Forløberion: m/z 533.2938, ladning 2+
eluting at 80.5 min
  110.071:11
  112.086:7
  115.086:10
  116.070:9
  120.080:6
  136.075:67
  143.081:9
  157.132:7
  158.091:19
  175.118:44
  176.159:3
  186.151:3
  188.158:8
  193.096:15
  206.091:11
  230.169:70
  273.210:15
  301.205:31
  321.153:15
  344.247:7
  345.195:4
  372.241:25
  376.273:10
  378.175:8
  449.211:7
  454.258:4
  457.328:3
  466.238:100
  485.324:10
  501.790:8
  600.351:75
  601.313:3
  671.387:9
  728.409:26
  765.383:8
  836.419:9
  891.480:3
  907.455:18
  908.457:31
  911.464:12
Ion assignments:
- immonium R-17, 112.086
- immonium Y, 136.075
- y1-17, 158.091
- y1, 175.118
- cleaved tag, 230.169
- a1, 273.210
- b1, 301.205
- y2-17, 321.153
- a2, 344.247
- b2, 372.241
- y3-17, 378.175
- y4-17, 449.211
- a3, 457.328
- y4, 466.238
- b3, 485.324
- b4, 600.351
- b5, 671.387
- b6, 728.409
- y7, 765.383
- b7, 891.480
Best candidate: [TMT6plex]-AAIDAGYR
Posterior probability: 0.99
Calculated monoisotopic mass: 1064.5817 Da
Precursor mass error: -8.2 ppm
Matched intensity: 74%
Observed mass: 1064.573 Da
Residues the ladder does not order: none

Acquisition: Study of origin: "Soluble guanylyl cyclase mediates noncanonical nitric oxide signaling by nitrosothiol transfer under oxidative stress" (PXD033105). The study's record names Mus musculus and Rattus norvegicus. Proteins were cut into peptides with trypsin. Mass spectrometer used: Q Exactive HF.